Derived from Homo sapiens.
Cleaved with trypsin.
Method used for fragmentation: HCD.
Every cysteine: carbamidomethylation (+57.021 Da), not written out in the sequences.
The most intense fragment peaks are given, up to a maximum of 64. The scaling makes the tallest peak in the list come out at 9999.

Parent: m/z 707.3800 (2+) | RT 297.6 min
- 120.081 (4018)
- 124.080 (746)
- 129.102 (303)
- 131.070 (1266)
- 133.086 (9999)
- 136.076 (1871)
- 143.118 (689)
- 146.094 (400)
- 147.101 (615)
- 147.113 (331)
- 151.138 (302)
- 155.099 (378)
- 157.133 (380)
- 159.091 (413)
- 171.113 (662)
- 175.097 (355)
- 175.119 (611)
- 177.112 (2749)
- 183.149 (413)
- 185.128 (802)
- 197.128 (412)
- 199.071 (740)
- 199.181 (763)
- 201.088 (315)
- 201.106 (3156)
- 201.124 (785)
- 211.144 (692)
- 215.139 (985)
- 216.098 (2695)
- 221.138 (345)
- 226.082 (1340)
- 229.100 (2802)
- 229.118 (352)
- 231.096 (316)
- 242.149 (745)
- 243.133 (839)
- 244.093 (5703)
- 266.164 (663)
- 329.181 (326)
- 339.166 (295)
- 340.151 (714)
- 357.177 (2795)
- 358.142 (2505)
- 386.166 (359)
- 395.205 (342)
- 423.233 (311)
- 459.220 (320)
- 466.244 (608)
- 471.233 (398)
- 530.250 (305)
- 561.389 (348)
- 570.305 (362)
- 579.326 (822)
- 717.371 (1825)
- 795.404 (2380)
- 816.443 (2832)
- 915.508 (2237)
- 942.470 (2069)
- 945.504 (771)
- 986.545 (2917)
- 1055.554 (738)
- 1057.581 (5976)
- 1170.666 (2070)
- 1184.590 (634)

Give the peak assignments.
- imm. F, 120.081
- internal AV-CO, 143.118
- internal IA-CO, 157.133
- internal AV, 171.113
- y1, 175.119
- internal IA, 185.128
- internal EI-CO, 215.139
- a2, 216.098
- b2-H2O, 226.082
- internal AAV, 242.149
- internal EI, 243.133
- b2, 244.093
- a3, 329.181
- b3-H2O, 339.166
- b3-NH3, 340.151
- b3, 357.177
- y3, 423.233
- y4, 570.305
- y5, 717.371
- y6, 816.443
- y7, 915.508
- y8, 986.545
- y9, 1057.581
- y10, 1170.666

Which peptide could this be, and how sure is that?
1. NEIAAVVFFFTR | almost certain, 99%

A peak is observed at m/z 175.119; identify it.
m/z 175.119 is due to y1, that is, the last residue (R), charge 1+.